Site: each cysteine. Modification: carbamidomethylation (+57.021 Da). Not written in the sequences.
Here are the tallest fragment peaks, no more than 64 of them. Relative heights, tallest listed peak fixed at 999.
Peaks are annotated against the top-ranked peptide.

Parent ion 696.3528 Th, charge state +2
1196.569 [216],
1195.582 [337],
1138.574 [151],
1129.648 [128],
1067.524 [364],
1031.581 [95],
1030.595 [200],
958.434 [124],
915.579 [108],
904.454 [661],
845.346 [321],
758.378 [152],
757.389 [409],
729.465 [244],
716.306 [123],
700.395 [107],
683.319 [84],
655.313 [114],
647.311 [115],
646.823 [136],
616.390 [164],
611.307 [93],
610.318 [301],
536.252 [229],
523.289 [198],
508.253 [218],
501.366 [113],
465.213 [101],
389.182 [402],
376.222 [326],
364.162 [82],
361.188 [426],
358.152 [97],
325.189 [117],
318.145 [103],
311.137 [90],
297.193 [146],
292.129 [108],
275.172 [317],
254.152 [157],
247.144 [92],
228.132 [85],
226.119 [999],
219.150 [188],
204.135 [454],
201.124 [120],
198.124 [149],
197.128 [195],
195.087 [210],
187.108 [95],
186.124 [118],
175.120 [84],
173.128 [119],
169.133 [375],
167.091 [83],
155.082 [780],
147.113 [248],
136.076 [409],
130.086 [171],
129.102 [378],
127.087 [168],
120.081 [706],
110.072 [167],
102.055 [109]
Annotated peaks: [(147.113, "y_1"), (204.135, "y_2"), (275.172, "y_3"), (376.222, "y_4"), (523.289, "y_5"), (610.318, "y_6"), (757.389, "y_7"), (904.454, "y_8"), (1067.524, "y_9"), (1138.574, "y_10"), (1195.582, "y_11"), (646.823, "y_12++"), (197.128, "b_2"), (254.152, "b_3"), (325.189, "b_4"), (129.102, "y_1-H2O"), (130.086, "y_1-NH3"), (186.124, "y_2-H2O"), (187.108, "y_2-NH3"), (169.133, "a_2"), (297.193, "a_4"), (127.087, "int PG-CO"), (155.082, "int PG"), (226.119, "int PGA"), (292.129, "int GAY"), (311.137, "int YF"), (389.182, "int PGAY"), (536.252, "int PGAYF"), (683.319, "int PGAYFF"), (120.081, "Imm-F"), (136.076, "Imm-Y")]
Putative peptide: VPGAYFFSFTAGK
Match probability: 99%
Modifications: none
Formula: C69H94N14O17
Calculated mass: 1390.6921 Da
Precursor mass error: -0.8 ppm
Explained intensity: 66%
Bonds covered: 12 of 12
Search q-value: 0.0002

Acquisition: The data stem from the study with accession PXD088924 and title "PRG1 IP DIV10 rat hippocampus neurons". Organism(s): Rattus norvegicus. Sample details: material: primary hippocampal neurons, immunoprecipitate; time: 10 days in vitro. Digestion was done with trypsin. Mass spectrometer used: Q Exactive HF-X. Processing: isotope clusters collapsed and converted to charge 1; other peaks left as measured.